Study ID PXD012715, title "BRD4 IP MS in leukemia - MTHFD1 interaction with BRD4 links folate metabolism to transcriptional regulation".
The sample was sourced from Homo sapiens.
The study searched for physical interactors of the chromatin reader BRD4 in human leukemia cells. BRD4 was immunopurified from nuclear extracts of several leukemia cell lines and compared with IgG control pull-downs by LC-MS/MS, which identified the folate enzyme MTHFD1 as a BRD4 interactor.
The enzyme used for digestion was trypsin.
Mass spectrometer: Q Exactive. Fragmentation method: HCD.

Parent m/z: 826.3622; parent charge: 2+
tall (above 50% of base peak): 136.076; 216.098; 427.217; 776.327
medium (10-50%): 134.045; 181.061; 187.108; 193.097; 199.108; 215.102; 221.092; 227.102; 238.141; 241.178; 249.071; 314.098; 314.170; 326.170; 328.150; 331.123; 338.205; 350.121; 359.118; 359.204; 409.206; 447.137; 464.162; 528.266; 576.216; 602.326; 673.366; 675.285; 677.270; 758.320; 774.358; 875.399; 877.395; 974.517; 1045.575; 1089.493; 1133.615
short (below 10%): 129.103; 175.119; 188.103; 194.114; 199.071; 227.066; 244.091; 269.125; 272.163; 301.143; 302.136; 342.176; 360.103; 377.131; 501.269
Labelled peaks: 134.045 is y1 | 199.108 is b2 | 249.071 is y2 | 302.136 is DVS internal | 314.170 is VVD internal | 326.170 is PEV internal | 328.150 is b3 | 331.123 is SQD internal | 350.121 is VTC[Methylthio] internal | 359.118 is y3-H2O | 360.103 is y3-NH3 | 377.131 is y3 | 409.206 is b4-H2O | 427.217 is b4 | 447.137 is y4-NH3 | 464.162 is y4 | 528.266 is b5 | 576.216 is PEVTC[Methylthio] internal | 675.285 is PEVTC[Methylthio]V internal | 758.320 is b7-H2O | 776.327 is b7 | 875.399 is b8 | 1089.493 is b10
Best candidate: TPEVTC[Methylthio]VVVDVSQDD, 99%
Mods: methylthio (MMTS) blocking on C6 | Molecular formula: C67H110N16O28S2 | Monoisotopic mass: 1650.7117 Da | Mass error: -1.1 ppm | Matched intensity: 48% | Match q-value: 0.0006 | Precursor neutral mass: 1650.710 Da | Order not fixed by the main ion series: T1-P2, C6-V7, V9-D10